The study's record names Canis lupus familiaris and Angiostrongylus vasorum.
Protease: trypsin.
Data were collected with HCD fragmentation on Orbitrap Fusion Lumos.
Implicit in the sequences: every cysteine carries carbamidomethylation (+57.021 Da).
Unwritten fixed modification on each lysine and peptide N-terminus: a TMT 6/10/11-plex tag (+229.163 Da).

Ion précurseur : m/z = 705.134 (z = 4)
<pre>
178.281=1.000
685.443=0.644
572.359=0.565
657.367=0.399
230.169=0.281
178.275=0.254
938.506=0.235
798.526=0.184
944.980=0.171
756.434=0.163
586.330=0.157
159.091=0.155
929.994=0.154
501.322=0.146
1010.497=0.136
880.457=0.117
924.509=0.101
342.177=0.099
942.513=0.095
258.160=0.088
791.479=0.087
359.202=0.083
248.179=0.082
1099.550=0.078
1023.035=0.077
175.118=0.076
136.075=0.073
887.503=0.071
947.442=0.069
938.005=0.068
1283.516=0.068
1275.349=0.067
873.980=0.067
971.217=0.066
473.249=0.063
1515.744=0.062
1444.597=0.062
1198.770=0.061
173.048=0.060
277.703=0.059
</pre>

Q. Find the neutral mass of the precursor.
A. Taking the proton mass 1.00728 off the m/z and then multiplying by 4 gives 2816.507 Da.

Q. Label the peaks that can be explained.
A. b5 = 685.443; b4 = 572.359; y6 = 657.367; whole tag = 230.169; b13++ = 938.506; b6 = 798.526; y14++ = 944.980; y7 = 756.434; y5 = 586.330; imm W = 159.091; b13-NH3++ = 929.994; b3 = 501.322; y15++ = 1010.497; y13++ = 880.457; y8-H2O = 924.509; y3-NH3 = 342.177; y8 = 942.513; y3 = 359.202; b14-NH3++ = 1023.035; y1 = 175.118; b12++ = 873.980; y4 = 473.249

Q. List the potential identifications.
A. TLGAIIMECKNGEWVALNPSR
Reliability: confident, 99%

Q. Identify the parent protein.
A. Complement factor H (CFH, A0A8C0S2A6, Canis lupus), residues 58 to 78.

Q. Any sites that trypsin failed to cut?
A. Yes: after K10 (1 in all).

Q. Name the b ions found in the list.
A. b3, b4, b5, b6, b12 and b13.